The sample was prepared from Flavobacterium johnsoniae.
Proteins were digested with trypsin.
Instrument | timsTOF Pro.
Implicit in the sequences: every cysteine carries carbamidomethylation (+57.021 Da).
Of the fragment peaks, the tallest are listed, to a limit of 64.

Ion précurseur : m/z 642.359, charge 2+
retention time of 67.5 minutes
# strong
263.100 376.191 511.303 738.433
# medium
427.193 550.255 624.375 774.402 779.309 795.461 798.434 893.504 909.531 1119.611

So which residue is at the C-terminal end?
Lysine, symbol K.

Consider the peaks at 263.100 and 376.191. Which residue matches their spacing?
The two peaks differ by 113.091; this matches leucine or isoleucine (L/I), residue mass 113.084.

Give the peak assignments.
* 511.303 = y4
* 624.375 = y5
* 738.433 = y6
* 795.461 = y7
* 263.100 = b2
* 376.191 = b3
* 1119.611 = b10-H2O

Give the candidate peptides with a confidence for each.
DFLLGNLNHIK - 0.99

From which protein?
Phosphoenolpyruvate synthase (SAMN05444388_105134, A0A1M5NUX8), residues 102 to 112 (shared; other genes: 1).

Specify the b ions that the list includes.
b2 and b3.

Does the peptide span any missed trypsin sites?
None.